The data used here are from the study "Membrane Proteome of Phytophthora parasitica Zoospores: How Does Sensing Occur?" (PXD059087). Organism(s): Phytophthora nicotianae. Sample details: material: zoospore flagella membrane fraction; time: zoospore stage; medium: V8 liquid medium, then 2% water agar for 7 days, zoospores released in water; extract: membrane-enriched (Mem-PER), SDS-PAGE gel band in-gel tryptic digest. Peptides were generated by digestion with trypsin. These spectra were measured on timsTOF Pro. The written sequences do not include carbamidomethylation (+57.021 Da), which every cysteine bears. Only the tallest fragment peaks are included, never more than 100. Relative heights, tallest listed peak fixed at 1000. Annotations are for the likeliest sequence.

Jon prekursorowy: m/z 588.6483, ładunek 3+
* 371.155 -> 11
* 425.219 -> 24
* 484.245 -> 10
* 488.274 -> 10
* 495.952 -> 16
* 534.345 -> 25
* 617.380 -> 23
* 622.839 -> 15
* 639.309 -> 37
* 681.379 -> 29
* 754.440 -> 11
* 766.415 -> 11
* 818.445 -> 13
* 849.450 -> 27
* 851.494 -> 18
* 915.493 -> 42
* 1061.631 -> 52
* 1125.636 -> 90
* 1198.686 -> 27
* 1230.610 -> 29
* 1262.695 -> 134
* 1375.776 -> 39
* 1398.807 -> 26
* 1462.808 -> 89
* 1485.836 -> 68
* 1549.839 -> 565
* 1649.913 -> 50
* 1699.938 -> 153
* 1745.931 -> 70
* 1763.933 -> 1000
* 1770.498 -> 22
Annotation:
ion	m/z
y4	534.345
y5 +M(+15.99)	681.379
y6 +H	818.445
y7 +P	915.493
y9 +PL	1125.636
y10 +H	1262.695
y11 +I	1375.776
y12 +S	1462.808
y12^3	488.274
y13 +S	1549.839
b6	639.309
b8 +PL	849.450
b11 +PHM(+15.99)	1230.610
y5-CH4SO	617.380
y6-CH4SO	754.440
y7-CH4SO	851.494
y9-CH4SO	1061.631
y10-CH4SO	1198.686
y12-CH4SO	1398.807
y13-CH4SO	1485.836
y13-H2O^2	766.415
b4-H2O	371.155
b5-H2O	484.245
precursor	1763.933
internal SSIH	425.219
Candidates:
#1 DVSSIHPLPHM(+15.99)FVIR (0.99)
Mods: oxidation on M11; Precursor neutral mass: 1762.923 Da